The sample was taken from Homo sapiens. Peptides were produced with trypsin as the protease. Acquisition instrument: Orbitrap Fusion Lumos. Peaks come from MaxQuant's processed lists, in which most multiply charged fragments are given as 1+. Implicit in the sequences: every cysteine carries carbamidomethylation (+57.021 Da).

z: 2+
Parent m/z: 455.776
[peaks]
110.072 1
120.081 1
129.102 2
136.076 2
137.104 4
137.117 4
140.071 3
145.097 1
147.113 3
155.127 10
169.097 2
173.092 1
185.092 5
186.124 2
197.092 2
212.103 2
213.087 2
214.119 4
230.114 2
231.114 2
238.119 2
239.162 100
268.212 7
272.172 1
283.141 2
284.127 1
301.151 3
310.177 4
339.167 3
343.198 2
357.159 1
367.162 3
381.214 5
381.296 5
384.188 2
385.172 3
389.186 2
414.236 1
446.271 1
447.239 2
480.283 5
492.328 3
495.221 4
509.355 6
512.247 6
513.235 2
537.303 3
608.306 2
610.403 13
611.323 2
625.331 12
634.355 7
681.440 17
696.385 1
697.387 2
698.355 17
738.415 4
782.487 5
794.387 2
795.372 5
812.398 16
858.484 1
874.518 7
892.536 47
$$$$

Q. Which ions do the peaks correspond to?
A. y1-H2O at 137.117; y1 at 155.127; b2-H2O at 212.103; b2-NH3 at 213.087; b2 at 230.114; y2 at 268.212; b3-H2O at 283.141; b3-NH3 at 284.127; b3 at 301.151; internal TQL at 343.198; y3 at 381.296; b4-H2O at 384.188; b4-NH3 at 385.172; internal ATQL at 414.236; y4-NH3 at 492.328; y4 at 509.355; b5-H2O at 512.247; b5-NH3 at 513.235; y5 at 610.403; b6-H2O at 625.331; y6 at 681.440; b7-H2O at 738.415; y7 at 782.487

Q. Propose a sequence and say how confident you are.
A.
#1 QTATQLLK[+8.0142] [0.99]

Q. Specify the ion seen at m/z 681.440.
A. m/z 681.440 is labelled y6, which refers to the last 6 residues (ATQLLK), charge 1+.

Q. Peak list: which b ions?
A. b2 and b3.

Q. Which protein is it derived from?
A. Large ribosomal subunit protein eL8 (RPL7A, P62424), residues 90 to 97.

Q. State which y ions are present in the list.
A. y1, y2, y3, y4, y5, y6 and y7.